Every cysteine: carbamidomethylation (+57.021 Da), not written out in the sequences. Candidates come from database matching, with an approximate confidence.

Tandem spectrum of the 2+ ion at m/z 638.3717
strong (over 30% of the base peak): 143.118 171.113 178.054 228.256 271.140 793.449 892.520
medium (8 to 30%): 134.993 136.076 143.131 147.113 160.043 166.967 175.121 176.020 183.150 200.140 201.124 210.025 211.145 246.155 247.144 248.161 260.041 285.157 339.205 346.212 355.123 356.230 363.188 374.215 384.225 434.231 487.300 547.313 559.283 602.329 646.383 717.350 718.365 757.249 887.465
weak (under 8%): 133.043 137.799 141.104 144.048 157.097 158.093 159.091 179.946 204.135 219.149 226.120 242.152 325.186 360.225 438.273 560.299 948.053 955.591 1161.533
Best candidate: VGNIVFVLADTK (prob. 0.99)
Modified residues: none | Formula: C59H98N14O17 | Calculated monoisotopic mass: 1274.7234 Da | Mass error: +4.2 ppm | Matched intensity: 25%
Explained peaks:
m/z 147.113: y1
m/z 157.097: b2
m/z 248.161: y2
m/z 271.140: b3
m/z 285.157: internal-GNI
m/z 346.212: internal-VFV
m/z 356.230: a4
m/z 363.188: y3
m/z 384.225: b4
m/z 434.231: y4
m/z 547.313: y5
m/z 646.383: y6
m/z 793.449: y7
m/z 892.520: y8

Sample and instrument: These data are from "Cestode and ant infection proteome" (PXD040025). The biological source of the sample is Temnothorax nylanderi. Digestion protease: trypsin. Fragmentation by HCD; spectra measured on Q Exactive HF.